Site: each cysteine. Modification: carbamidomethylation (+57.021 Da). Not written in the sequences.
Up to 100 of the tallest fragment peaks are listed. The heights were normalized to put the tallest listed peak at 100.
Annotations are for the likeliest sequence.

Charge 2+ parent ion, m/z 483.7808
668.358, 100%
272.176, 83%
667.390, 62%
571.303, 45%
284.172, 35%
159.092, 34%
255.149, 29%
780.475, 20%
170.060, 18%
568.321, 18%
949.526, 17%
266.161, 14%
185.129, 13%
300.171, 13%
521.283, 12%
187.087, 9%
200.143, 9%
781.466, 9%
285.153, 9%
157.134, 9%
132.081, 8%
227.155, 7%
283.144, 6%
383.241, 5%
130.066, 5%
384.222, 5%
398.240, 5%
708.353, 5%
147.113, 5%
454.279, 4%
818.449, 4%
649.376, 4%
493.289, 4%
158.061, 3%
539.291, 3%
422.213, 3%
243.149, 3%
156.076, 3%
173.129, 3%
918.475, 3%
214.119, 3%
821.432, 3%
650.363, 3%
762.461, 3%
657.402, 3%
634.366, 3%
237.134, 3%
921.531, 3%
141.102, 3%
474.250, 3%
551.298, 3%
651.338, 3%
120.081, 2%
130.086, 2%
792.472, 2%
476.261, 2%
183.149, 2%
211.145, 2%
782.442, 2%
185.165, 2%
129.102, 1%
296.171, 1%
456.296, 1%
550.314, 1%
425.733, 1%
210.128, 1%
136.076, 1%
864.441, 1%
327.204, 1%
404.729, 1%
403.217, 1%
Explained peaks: 272.176 a2; 667.390 y6; 284.172 y2; 159.092 immonium W; 780.475 y7; 568.321 y5; 266.161 y2-H2O; 300.171 b2; 383.241 y3; 384.222 int VNAV; 398.240 int IVNA; 147.113 y1; 454.279 y4; 422.213 int NAVH; 214.119 int VN; 650.363 y6-NH3; 237.134 int VH; 551.298 y5-NH3; 130.086 y1-NH3; 129.102 y1-H2O; 327.204 int IVN
Rank 1: WIVNAVHK - 0.99
Modified residues: none
Chemical formula: C46H71N13O10
Error: +2.4 ppm
Neutral mass: 965.547 Da
Termini: one end was not made by the enzyme
Order not fixed by the main ion series: none

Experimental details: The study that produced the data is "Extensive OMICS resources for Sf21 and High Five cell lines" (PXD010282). Species listed for the study: Spodoptera frugiperda and Trichoplusia ni. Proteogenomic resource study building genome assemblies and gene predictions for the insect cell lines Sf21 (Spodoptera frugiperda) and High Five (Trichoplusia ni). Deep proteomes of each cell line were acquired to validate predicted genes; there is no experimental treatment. Sample conditions: strain: High Five; material: cells; extract: tryptic peptides, high pH reversed-phase prefractionated; method: MaxQuant Andromeda peak list, HCD FTMS. Enzyme used for proteolysis: trypsin. These are deconvoluted peaks, so an ion of higher charge, the precursor included, can appear at its 1+ m/z.